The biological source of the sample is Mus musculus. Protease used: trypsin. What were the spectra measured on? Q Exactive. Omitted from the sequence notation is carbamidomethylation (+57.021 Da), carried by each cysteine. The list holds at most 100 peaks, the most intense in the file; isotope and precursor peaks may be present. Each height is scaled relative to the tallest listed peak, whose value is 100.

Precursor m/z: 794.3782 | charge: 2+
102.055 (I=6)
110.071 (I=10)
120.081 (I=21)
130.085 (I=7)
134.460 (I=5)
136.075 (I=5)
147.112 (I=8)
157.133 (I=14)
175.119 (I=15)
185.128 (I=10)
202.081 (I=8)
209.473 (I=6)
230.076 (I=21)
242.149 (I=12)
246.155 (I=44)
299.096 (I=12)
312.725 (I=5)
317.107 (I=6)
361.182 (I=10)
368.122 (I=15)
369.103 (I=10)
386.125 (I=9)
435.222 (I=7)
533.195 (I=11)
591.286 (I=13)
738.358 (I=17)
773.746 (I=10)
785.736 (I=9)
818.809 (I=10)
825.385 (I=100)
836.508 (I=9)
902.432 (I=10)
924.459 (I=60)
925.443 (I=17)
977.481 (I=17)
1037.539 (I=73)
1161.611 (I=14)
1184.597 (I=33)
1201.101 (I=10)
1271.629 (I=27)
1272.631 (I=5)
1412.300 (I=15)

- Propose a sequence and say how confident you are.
  DNSSFLVSFMVDAR [confident, 99%]

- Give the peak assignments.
  y1 = 175.119 | y2 = 246.155 | y3 = 361.182 | y5 = 591.286 | y6 = 738.358 | y7 = 825.385 | y8 = 924.459 | y9 = 1037.539 | y10 = 1184.597 | y11 = 1271.629 | b2 = 230.076 | b3 = 317.107 | b3-H2O = 299.096 | b4-H2O = 386.125 | b5-H2O = 533.195 | a2 = 202.081 | SSFL internal = 435.222 | Imm-F = 120.081 | y11 iso1 = 1272.631

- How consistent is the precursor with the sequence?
  Expected m/z 794.3772; deviation +1.2 ppm.

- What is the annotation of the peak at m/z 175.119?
  m/z 175.119 is identified as y1, representing the last residue (R), charge 1+.

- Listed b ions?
  b2 and b3.